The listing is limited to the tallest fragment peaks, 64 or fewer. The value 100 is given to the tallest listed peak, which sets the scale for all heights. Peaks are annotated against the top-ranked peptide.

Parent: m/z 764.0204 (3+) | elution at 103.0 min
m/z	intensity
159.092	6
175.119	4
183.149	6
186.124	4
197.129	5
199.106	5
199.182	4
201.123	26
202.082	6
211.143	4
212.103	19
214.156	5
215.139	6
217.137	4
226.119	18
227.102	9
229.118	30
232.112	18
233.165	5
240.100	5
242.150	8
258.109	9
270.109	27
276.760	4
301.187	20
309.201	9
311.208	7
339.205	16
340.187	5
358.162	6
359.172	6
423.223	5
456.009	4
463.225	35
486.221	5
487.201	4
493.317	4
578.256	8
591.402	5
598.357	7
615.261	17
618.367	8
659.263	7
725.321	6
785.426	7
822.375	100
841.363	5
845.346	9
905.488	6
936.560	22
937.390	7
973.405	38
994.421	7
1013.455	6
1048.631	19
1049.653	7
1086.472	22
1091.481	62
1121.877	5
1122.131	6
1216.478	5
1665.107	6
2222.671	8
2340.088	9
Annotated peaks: 175.119 -> y1+, 463.225 -> y4+, 578.256 -> y5+, 725.321 -> y6+, 822.375 -> y7+, 937.390 -> y8+, 994.421 -> y9+, 1091.481 -> y10+, 659.263 -> b5+, 845.346 -> b6+, 973.405 -> b7+, 487.201 -> b7++, 1086.472 -> b8+, 232.112 -> a2+, 183.149 -> int. LP-CO, 202.082 -> int. NS, 211.143 -> int. LP, 214.156 -> int. QI-CO, 242.150 -> int. QI, 270.109 -> int. PGD, 159.092 -> immonium W
Ranked matches:
#1 C[+57.0215]VFDHWQILPGDPFDNSSR (near certain, 99%)
PTMs: carbamidomethylation on C1
Formula: C102H144N28O31S
Intensity explained: 50%
Bond coverage: 12 of 18
Protein's organism: Homo sapiens

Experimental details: The sample analysed here came from Homo sapiens. Experimental condition: material: cultured cells; fraction: HILIC fraction 9. The fragmentation method was HCD.